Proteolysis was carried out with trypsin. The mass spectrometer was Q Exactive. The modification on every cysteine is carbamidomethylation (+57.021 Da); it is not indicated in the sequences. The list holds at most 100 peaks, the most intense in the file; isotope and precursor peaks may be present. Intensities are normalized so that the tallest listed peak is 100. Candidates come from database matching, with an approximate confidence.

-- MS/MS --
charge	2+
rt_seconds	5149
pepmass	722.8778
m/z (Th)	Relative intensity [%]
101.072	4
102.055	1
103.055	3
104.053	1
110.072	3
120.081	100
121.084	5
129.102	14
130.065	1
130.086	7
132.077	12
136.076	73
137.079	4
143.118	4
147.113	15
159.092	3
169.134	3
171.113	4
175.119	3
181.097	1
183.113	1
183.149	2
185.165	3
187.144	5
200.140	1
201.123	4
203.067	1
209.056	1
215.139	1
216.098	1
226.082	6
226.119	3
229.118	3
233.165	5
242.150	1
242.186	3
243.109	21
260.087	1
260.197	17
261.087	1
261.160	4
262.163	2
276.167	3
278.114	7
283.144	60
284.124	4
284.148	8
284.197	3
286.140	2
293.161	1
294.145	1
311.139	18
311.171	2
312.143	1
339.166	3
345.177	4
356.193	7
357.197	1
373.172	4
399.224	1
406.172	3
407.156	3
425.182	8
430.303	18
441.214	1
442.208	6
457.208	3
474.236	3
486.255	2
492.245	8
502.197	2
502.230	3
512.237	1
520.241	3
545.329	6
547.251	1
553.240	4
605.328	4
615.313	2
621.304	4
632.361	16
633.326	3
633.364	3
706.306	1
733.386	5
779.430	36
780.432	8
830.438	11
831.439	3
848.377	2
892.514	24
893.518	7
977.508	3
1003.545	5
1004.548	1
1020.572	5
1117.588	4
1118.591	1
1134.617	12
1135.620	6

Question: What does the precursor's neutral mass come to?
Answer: 1443.741 Da, the result of (m/z minus 1.00728) times 2.

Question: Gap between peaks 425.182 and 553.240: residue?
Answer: They sit 128.058 apart, and that matches glutamine (Q) (residue mass 128.059).

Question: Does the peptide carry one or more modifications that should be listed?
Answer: No, none to report.

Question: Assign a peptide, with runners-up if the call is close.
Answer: FYNQLFSDGILK
Est. probability: 99%

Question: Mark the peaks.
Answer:
| m/z | ion |
|---|---|
| 101.072 | imm Q |
| 120.081 | imm F |
| 121.084 | imm F iso1 |
| 129.102 | y1-18 |
| 130.086 | y1-17 |
| 136.076 | imm Y |
| 137.079 | imm Y iso1 |
| 143.118 | internal GI-28 |
| 147.113 | y1 |
| 171.113 | internal GI |
| 203.067 | internal SD |
| 233.165 | internal LF-28 |
| 242.150 | internal QL |
| 242.186 | y2-18 |
| 243.109 | internal NQ |
| 260.087 | internal SDG |
| 260.197 | y2 |
| 261.160 | internal LF |
| 262.163 | internal LF iso1 |
| 278.114 | internal YN |
| 283.144 | a2 |
| 284.148 | a2 iso1 |
| 284.197 | internal GIL |
| 286.140 | internal DGI |
| 311.139 | b2 |
| 312.143 | b2 iso1 |
| 356.193 | internal NQL |
| 357.197 | internal NQL iso1 |
| 373.172 | internal SDGI |
| 399.224 | internal DGIL |
| 406.172 | internal YNQ |
| 407.156 | internal FSDG |
| 425.182 | b3 |
| 430.303 | y4 |
| 545.329 | y5 |
| 553.240 | b4 |
| 632.361 | y6 |
| 633.364 | y6 iso1 |
| 779.430 | y7 |
| 780.432 | y7 iso1 |
| 892.514 | y8 |
| 893.518 | y8 iso1 |
| 1003.545 | y9-17 |
| 1004.548 | y9-17 iso1 |
| 1020.572 | y9 |
| 1117.588 | y10-17 |
| 1118.591 | y10-17 iso1 |
| 1134.617 | y10 |
| 1135.620 | y10 iso1 |

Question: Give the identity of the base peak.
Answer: The identity of the m/z 120.081 peak is imm F: the immonium ion of phenylalanine.

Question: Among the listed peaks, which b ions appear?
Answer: b2, b3 and b4.

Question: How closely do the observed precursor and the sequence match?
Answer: Using the theoretical m/z of 722.8772, one obtains an error of +0.9 ppm.

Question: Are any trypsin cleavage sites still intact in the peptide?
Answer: Missed sites: 0.